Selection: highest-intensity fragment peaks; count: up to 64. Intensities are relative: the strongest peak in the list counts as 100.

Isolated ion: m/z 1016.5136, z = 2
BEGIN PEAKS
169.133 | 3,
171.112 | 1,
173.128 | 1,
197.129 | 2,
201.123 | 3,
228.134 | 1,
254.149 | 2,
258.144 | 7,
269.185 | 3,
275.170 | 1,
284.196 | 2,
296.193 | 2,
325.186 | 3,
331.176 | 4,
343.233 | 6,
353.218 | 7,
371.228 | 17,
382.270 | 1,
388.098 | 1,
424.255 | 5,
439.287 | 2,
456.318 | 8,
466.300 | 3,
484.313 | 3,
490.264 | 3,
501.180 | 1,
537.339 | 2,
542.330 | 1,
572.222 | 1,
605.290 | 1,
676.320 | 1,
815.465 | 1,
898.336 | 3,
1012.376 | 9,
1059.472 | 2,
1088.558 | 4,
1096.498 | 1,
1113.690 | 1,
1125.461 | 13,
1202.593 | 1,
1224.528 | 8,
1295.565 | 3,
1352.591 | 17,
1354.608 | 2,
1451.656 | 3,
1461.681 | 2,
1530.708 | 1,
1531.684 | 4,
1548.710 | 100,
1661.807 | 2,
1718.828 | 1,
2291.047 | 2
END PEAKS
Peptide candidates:
1) ISLGLPVGAVINC(cys)ADNTGAK (90%)
Modified residues: cysteinylation on C13 | Formula: C85H146N24O29S2 | Explained intensity: 89% | Bond coverage: 15 of 19 | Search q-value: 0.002 | From protein: Large ribosomal subunit protein uL14 (RPL23, P62829) | Location: 16-35 | Neutral mass: 2031.013 Da
Ions assigned:
BEGIN PEAKS
169.133 | 3 "PV-CO internal",
171.112 | 1 "LG internal",
173.128 | 1 "a2",
197.129 | 2 "PV internal",
201.123 | 3 "b2",
228.134 | 1 "IN internal",
254.149 | 2 "PVG internal",
258.144 | 7 "y3-NH3",
269.185 | 3 "?",
275.170 | 1 "y3",
284.196 | 2 "LGL internal",
296.193 | 2 "b3-H2O",
325.186 | 3 "PVGA internal",
331.176 | 4 "?",
343.233 | 6 "a4",
353.218 | 7 "b4-H2O",
371.228 | 17 "b4",
382.270 | 1 "?",
388.098 | 1 "?",
424.255 | 5 "PVGAV internal",
439.287 | 2 "?",
456.318 | 8 "a5",
466.300 | 3 "b5-H2O",
484.313 | 3 "b5",
490.264 | 3 "y5",
501.180 | 1 "?",
537.339 | 2 "PVGAVI internal",
542.330 | 1 "?",
572.222 | 1 "?",
605.290 | 1 "y6",
676.320 | 1 "y7",
815.465 | 1 "?",
898.336 | 3 "y8",
1012.376 | 9 "y9",
1059.472 | 2 "?",
1088.558 | 4 "?",
1096.498 | 1 "?",
1113.690 | 1 "?",
1125.461 | 13 "y10",
1202.593 | 1 "?",
1224.528 | 8 "y11",
1295.565 | 3 "y12",
1352.591 | 17 "y13",
1354.608 | 2 "?",
1451.656 | 3 "y14",
1461.681 | 2 "?",
1530.708 | 1 "y15-H2O",
1531.684 | 4 "y15-NH3",
1548.710 | 100 "y15",
1661.807 | 2 "y16",
1718.828 | 1 "y17",
2291.047 | 2 "?"
END PEAKS

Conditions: The biological material was derived from Homo sapiens. Experimental condition: strain: HCT116; material: cells; treatment: doxorubicin and biotin; dose: doxorubicin 1 µM; biotin 50 µM; time: 24 h; medium: McCoy's 5A with dialyzed FBS; extract: streptavidin enrichment of biotinylated proteins. The proteins underwent trypsin digestion. The experiment used Q Exactive as its mass spectrometer. Fragment peaks have been charge-reduced to 1+ wherever their charge could be determined.